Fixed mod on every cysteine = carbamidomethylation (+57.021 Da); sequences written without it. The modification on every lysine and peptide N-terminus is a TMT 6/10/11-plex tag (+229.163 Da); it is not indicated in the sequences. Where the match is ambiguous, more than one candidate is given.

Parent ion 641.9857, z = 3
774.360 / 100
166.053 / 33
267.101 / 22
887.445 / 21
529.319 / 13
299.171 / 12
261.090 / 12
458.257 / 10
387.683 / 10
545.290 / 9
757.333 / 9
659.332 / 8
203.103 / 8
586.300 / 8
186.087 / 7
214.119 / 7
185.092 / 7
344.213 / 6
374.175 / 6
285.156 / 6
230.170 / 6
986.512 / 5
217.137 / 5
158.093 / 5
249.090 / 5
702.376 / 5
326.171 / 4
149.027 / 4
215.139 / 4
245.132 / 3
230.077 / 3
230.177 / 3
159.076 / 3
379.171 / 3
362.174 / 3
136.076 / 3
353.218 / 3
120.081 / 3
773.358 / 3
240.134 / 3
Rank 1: NNSNDIVNAIMELTM(+15.99)
Est. probability: 99%
Modifications: oxidation on M15
Chemical formula: C76[13C]4H135N20[15N]O29S2
Mass error: +3.7 ppm
Explained intensity: 81%
Source protein: Nascent polypeptide-associated complex subunit alpha (NACA, Q13765)
Observed mass: 1922.935 Da
Stretches of unproven order: N8-L13
Annotated peaks:
  166.05 y1
  267.10 y2
  344.21 b1
  458.26 b2
  545.29 b3
  659.33 b4
  774.36 b5
  887.45 b6
  986.51 b7
  203.10 y2-CH4SO
  249.09 y2-H2O
  362.17 y3-H2O
  757.33 b5-NH3
  158.09 int(NA-CO)
  186.09 int(NA)
  214.12 int(VN)
  215.14 int(LT)
  217.14 int(IM-CO)
  230.08 int(ND)
  245.13 int(IM)
  261.09 int(ME)
  285.16 int(VNA)
  299.17 int(NAI)
  374.18 int(IME)
  230.17 cleaved tag

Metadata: The biological source of the sample is Homo sapiens. The sample: run type: fraction series; material: cells; fraction: 5. The peptides result from digestion with trypsin. Spectra were recorded on Q Exactive HF using HCD fragmentation.